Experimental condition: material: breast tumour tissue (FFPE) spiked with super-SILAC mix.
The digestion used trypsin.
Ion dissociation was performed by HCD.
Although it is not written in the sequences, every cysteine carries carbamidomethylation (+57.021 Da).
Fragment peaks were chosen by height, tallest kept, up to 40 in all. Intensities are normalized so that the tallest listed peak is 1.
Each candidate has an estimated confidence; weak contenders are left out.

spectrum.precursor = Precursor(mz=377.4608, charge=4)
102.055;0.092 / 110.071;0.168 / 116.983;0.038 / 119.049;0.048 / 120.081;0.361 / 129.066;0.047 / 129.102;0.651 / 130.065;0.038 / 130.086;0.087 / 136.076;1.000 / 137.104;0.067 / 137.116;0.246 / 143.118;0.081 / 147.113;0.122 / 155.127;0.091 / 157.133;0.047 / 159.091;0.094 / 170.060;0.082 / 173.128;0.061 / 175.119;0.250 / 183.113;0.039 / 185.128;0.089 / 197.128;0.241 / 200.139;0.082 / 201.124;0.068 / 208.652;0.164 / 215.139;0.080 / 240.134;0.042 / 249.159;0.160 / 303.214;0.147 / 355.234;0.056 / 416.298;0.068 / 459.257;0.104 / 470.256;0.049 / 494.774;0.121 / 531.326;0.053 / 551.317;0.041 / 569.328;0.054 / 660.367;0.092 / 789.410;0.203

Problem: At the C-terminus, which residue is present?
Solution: It is arginine (R).

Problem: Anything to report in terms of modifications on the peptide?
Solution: The answer is no.

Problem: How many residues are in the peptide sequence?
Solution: Peptide length = 12 residues.

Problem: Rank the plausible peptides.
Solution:
1) ELYLAKEEDLKR (confidence 99%)

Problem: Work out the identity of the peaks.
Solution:
  102.06 a1
  136.08 immonium Y
  157.13 LA-CO internal
  175.12 y1
  185.13 LA internal
  200.14 y3-NH3(2+)
  208.65 y3(2+)
  215.14 a2
  303.21 y2
  416.30 y3
  459.26 y7(2+)
  494.77 y8(2+)
  531.33 y4
  551.32 y9(2+)
  660.37 y5
  789.41 y6

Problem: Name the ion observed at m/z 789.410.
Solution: Identity of m/z 789.410: y6 - the last 6 residues (EEDLKR), charge 1+.

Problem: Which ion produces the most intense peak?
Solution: m/z 136.076 represents immonium Y, namely the immonium ion of tyrosine.

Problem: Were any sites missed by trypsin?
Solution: Cleavage was missed after K6 and K11, for a total of 2.

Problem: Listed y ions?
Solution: y1, y2, y3, y4, y5, y6, y7, y8 and y9.